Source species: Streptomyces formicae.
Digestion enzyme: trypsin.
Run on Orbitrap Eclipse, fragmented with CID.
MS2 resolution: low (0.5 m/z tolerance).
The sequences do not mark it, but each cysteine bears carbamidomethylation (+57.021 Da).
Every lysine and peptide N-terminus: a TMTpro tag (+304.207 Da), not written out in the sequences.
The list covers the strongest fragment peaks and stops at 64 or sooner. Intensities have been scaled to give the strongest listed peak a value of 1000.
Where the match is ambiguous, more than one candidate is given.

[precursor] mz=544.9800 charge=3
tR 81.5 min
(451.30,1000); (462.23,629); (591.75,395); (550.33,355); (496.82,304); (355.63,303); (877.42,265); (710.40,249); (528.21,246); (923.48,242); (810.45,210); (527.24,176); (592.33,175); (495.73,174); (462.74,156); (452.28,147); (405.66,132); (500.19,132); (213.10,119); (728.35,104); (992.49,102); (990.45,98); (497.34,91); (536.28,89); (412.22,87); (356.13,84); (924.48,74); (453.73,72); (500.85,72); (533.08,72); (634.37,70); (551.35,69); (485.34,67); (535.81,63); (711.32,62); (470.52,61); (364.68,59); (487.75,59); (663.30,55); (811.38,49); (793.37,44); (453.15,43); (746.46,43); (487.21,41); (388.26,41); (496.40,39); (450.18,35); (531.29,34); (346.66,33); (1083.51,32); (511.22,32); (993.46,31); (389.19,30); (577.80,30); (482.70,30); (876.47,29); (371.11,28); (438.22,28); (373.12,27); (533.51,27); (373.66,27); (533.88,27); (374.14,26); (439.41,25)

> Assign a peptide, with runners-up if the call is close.
1. SVGDFLCVK - 99%

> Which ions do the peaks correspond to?
y3^2 355.63 | b5^2 405.66 | y4^2 412.22 | y1 451.30 | y1 iso1 452.28 | b6^2 462.23 | y2 550.33 | y2 iso1 551.35 | b8^2 591.75 | b4 663.30 | y3 710.40 | y3 iso1 711.32 | b5 810.45 | b5 iso1 811.38 | b6 923.48 | b6 iso1 924.48 | b7 1083.51

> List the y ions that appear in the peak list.
y1, y2, y3 and y4.

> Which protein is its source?
Mlc, transcriptional repressor of MalT (The transcriptional activator of maltose regulon) and manXYZ operon (KY5_6925, A0A291QKF6), residues 203 to 211 (other genes whose proteins hold it: 1).